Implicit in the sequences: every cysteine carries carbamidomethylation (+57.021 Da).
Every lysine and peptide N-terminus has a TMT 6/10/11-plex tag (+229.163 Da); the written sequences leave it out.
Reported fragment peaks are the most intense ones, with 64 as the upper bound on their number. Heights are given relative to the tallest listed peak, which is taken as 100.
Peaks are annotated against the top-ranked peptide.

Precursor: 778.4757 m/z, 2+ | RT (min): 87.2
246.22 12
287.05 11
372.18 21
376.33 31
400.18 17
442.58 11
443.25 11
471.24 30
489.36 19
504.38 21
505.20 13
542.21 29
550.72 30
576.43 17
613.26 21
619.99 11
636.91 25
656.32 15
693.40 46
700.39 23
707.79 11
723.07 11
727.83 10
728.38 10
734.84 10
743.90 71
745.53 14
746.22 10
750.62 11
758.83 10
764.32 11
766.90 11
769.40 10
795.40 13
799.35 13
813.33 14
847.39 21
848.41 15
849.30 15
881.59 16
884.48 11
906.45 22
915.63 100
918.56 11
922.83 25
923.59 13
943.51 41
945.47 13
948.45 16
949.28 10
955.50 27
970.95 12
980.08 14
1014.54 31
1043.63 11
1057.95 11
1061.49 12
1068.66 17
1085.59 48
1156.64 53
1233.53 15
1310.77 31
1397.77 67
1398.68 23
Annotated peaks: y12 = 1156.64, y11 = 1085.59, y9 = 943.51, b12 = 1310.77, y10 = 1014.54, b3 = 471.24, b4 = 542.21, b9 = 955.50, b6 = 700.39, b5 = 613.26, a2 or y7^2 = 372.18, b2 = 400.18, b10 = 1068.66, b7 = 813.33, b7-H2O = 795.40, y2 = 246.22, b1 = 287.05, a3 = 443.25, b8 = 884.48, parent-H2O^2 = 769.40
Proposed peptide: GIAAASLAAILEAR - very strong
PTMs: only the fixed ones | Formula: C66[13C]4H123N18[15N]O20 | Explained intensity: 35% | Backbone bonds with an ion: 11 of 13 | Residues whose order the peaks leave open: L11-E12, A13-R14

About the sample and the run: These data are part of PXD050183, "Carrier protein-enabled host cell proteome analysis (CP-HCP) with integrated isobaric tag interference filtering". The sample analysed here came from Escherichia coli. The study tests how a high-abundance recombinant protein (BSA) interferes with quantification of E. coli host cell proteins in TMT-multiplexed carrier-proteome experiments. It compares MS2 and MS3 (SPS with real-time search) acquisition methods and introduces an interference detection channel to flag co-isolation and co-fragmentation. Conditions of this sample: strain: DH5-alpha; material: cell lysate digest; medium: LB broth. For digestion, trypsin was used. Peptides were fragmented with CID and the spectra were recorded on Orbitrap Fusion. MS2 resolution: low (0.5 m/z tolerance).